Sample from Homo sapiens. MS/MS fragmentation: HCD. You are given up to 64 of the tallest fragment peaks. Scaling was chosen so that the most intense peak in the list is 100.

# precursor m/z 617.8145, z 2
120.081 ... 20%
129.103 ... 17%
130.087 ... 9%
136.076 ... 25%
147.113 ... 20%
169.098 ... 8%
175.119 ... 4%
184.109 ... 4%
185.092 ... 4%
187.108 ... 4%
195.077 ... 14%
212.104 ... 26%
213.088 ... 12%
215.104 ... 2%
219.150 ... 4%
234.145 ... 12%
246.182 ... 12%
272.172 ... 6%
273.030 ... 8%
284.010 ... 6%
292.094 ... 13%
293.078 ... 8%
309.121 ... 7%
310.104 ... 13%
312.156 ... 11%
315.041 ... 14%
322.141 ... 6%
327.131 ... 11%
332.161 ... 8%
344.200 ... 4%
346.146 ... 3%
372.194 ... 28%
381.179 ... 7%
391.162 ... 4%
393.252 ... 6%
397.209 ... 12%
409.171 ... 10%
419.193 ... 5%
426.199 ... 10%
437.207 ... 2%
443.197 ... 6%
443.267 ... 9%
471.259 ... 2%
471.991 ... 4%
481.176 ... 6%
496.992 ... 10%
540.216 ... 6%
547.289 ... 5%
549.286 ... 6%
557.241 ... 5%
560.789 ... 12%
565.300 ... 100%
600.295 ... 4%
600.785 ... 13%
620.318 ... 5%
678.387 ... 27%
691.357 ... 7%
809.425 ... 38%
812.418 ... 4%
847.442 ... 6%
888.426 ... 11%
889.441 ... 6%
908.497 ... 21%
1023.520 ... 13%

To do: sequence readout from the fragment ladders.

For the precursor at m/z 617.8145 in charge state 2+, the neutral mass is 1233.614 Da.

In the y series, reading runs from the C-terminus and begins at water plus a proton (19.018):
y1 147.113: +128.095 = K
y2 234.145: +87.032 = S
y3 397.209: +163.064 = Y
y5 565.300: +168.091 = a gap, perhaps A + P
y6 678.387: +113.087 = L/I
y7 809.425: +131.038 = M
y8 908.497: +99.072 = V
y9 1023.520: +115.023 = D
The last y ion falls 211.10 short of MH+, which corresponds to a gap, perhaps N + P

Series: b; read from: N-terminus; start: a proton (1.007):
b2 212.104: +211.097 = a gap, perhaps N + P
b3 327.131: +115.027 = D
b4 426.199: +99.068 = V
b5 557.241: +131.042 = M

Partial sequence: <211.097>DVML<168.091>YSK. L is written for L/I.

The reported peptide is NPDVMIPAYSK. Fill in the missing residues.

211.097 Da is NP, whose residues add up to 211.096.
168.091 Da is PA, whose residues add up to 168.090.
Peptide mass: 1233.606 Da (calculated).

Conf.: 99%
Peaks accounted for:
129.103,y(1)-18
130.087,y(1)-17
136.076,imm Y
147.113,y(1)
169.098,internal PA
184.109,a(2)
185.092,internal PD-28
187.108,internal DV-28
195.077,b(2)-17
212.104,b(2)
213.088,internal PD
215.104,internal DV
234.145,y(2)
309.121,b(3)-18
310.104,b(3)-17
312.156,internal PDV
322.141,internal AYS
327.131,b(3)
332.161,internal PAY
344.200,internal VMI
346.146,internal DVM
397.209,y(3)
409.171,b(4)-17
419.193,internal PAYS
426.199,b(4)
443.197,internal PDVM
540.216,b(5)-17
547.289,y(5)-18
557.241,b(5)
560.789,y(10)(2+)
565.300,y(5)
678.387,y(6)
809.425,y(7)
908.497,y(8)
1023.520,y(9)